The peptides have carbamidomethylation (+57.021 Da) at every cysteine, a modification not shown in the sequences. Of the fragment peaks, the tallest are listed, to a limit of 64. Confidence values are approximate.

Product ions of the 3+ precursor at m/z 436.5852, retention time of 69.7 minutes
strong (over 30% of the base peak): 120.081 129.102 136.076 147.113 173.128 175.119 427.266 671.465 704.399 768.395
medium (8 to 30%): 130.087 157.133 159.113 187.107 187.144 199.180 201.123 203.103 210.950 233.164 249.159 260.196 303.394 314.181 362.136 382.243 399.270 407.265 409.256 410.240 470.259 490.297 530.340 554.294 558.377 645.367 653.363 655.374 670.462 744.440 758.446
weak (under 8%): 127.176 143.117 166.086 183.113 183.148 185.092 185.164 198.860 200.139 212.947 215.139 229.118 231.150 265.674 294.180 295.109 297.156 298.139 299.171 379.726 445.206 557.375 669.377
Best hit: KANLLDVM(ox)FIK [near certain, 99%]
Theoretical neutral mass: 1306.7319 Da | Precursor mass error: +1.4 ppm | Cleavages seen: 9 of 10 | Source protein: Uncharacterized protein (AWC38_SpisGene13142, A0A2B4RV41) | Location: 128-138 | Observed mass: 1306.734 Da | Order taken from the database: K1-A2
Assignments: 147.11 (y_1); 260.20 (y_2); 407.27 (y_3); 554.29 (y_4); 653.36 (y_5); 768.40 (y_6); 200.14 (b_2); 314.18 (b_3); 427.27 (b_4); 655.37 (b_6); 129.10 (y_1-H2O); 130.09 (y_1-NH3); 704.40 (y_6-CH4SO); 183.11 (b_2-NH3); 297.16 (b_3-NH3); 409.26 (b_4-H2O); 410.24 (b_4-NH3); 399.27 (a_4); 299.17 (internal-ANL); 362.14 (internal-DVM(ox)); 120.08 (immonium F)

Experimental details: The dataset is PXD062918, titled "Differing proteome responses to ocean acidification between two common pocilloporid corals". Derived from Stylophora pistillata. Sample details: material: whole body tissue; treatment: seawater pCO2 ~480 ppm (control); time: 62 days; medium: seawater at 28 C; method: Q Exactive HF, label-free. Enzyme: trypsin. The spectra were recorded with HCD fragmentation.